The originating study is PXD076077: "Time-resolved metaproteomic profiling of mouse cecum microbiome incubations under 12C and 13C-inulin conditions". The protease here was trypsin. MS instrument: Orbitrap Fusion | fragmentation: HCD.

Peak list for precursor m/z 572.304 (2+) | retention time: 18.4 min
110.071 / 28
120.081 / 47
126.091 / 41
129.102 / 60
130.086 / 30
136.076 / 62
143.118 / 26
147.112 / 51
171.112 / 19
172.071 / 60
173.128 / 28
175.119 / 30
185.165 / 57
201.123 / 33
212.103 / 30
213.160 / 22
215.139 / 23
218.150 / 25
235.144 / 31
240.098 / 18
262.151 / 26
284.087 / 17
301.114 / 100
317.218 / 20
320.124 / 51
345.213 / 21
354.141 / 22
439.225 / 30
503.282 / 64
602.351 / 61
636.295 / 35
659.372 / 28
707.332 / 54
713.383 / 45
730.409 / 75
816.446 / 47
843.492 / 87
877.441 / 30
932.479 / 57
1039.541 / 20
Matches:
1. NGEIQVGEVAK - very high, 99%
PTMs: none
Formula: C48H82N14O18
Bond coverage: 8 of 10
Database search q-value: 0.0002
Observed mass: 1142.593 Da
Order not shown by the fragments: N1-G2, G7-E8
Fragment matches:
* 129.102 = y1-H2O
* 130.086 = y1-NH3
* 143.118 = int. VA-CO
* 147.112 = y1
* 171.112 = int. VA
* 172.071 = b2
* 201.123 = y2-NH3
* 218.150 = y2
* 284.087 = b3-NH3
* 301.114 = b3
* 317.218 = y3
* 503.282 = y5
* 602.351 = y6
* 713.383 = y7-NH3
* 730.409 = y7
* 843.492 = y8